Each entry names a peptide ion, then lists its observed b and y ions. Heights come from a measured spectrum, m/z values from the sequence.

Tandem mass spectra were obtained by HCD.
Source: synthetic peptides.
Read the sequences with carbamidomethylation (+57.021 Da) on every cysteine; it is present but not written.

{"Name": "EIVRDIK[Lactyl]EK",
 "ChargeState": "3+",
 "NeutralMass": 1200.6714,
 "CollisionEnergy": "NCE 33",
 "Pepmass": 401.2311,
 "masses": [147.113,243.134,276.155,342.202,430.745,476.271,480.280,536.822,589.356,704.383,726.414],
 "heights": [100,4,29,10,74,94,84,5,9,11,11],
 "annotation": ["y1","b2","y2","b3","y6++","y3","y7++","y8++","y4","y5","b6"]}

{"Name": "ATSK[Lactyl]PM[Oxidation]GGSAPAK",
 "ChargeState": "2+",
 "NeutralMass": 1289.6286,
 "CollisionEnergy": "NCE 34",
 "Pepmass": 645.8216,
 "masses": [147.113,173.092,218.150,315.203,381.179,386.240,416.205,453.205,460.240,516.263,587.315,734.350,831.403,1031.519,1118.551],
 "heights": [7,13,2,23,3,6,33,4,2,6,16,4,100,2,7],
 "annotation": ["y1","b2","y2","y3","b7++","y4","y9++","b9++","b4","y10++","y7","y8","y9","y10","y11"]}

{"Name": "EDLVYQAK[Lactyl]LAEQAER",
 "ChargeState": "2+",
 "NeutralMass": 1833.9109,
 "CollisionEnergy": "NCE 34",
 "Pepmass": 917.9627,
 "masses": [175.119,245.077,304.162,358.161,375.199,457.229,503.257,632.300,703.337,748.351,816.421,819.388,1016.537,1087.574,1215.633,1378.696,1477.765],
 "heights": [28,58,5,63,7,13,19,24,45,2,47,3,53,77,61,100,10],
 "annotation": ["y1","b2","y2","b3","y3","b4","y4","y5","y6","b6","y7","b7","y8","y9","y10","y11","y12"]}

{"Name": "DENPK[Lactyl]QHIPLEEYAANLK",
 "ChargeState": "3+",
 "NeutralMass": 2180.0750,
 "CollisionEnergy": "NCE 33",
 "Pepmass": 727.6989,
 "masses": [147.113,245.077,260.197,340.192,359.120,374.240,445.277,469.235,516.314,574.303,679.377,808.420,863.462,911.989,921.406,937.463,969.010,1034.490,1050.547,1147.599,1260.683,1397.742],
 "heights": [31,89,10,10,15,14,14,9,19,17,20,22,6,37,10,27,8,10,13,100,9,11],
 "annotation": ["y1","b2","y2","y6++","b3","y3","y4","y8++","y5","y10++","y6","y7","y14++","y15++","b7","y8","y16++","b8","y9","y10","y11","y12"]}

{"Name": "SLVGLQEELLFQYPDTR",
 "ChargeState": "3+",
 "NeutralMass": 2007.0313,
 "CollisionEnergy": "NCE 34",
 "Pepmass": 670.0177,
 "masses": [175.119,201.123,244.627,276.167,300.192,357.213,391.194,470.297,488.246,651.310,779.368,856.441,926.437,1039.521],
 "heights": [39,57,14,100,6,11,11,6,49,41,36,12,46,16],
 "annotation": ["y1","b2","y4++","y2","b3","b4","y3","b5","y4","y5","y6","b8","y7","y8"]}

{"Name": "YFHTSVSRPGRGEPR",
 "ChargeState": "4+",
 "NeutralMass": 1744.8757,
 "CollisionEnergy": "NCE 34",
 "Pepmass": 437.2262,
 "masses": [136.589,175.119,256.809,272.172,311.139,370.876,384.709,399.886,433.569,448.198,479.255,528.278,555.810,599.326,649.850,768.411],
 "heights": [2,39,2,100,3,2,16,14,62,3,47,14,3,17,30,4],
 "annotation": ["y2++","y1","y7+++","y2","b2","y10+++","y7++","y11+++","y12+++","b3","y13+++","y14+++","y10++","y11++","y12++","y7"]}

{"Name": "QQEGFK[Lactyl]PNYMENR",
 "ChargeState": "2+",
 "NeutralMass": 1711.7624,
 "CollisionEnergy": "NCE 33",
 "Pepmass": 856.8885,
 "masses": [175.119,257.124,289.162,386.167,418.204,443.188,462.206,549.245,562.264,590.257,712.308,826.351,923.404,1123.520,1270.589,1327.610,1456.653],
 "heights": [12,7,11,2,5,1,2,6,3,2,5,4,100,20,6,17,16],
 "annotation": ["y1","b2","y2","b3","y3","b4","y7++","y4","y8++","b5","y5","y6","y7","y8","y9","y10","y11"]}

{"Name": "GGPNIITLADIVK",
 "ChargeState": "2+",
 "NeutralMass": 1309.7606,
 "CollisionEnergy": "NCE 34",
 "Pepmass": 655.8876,
 "masses": [115.050,147.113,212.103,246.181,326.146,359.265,439.230,474.292,545.329,552.314,598.866,627.377,658.413,759.461,872.545,985.629,1099.672],
 "heights": [2,17,60,15,24,11,20,11,17,4,5,10,19,72,100,18,9],
 "annotation": ["b2","y1","b3","y2","b4","y3","b5","y4","y5","b6","y11++","y12++","y6","y7","y8","y9","y10"]}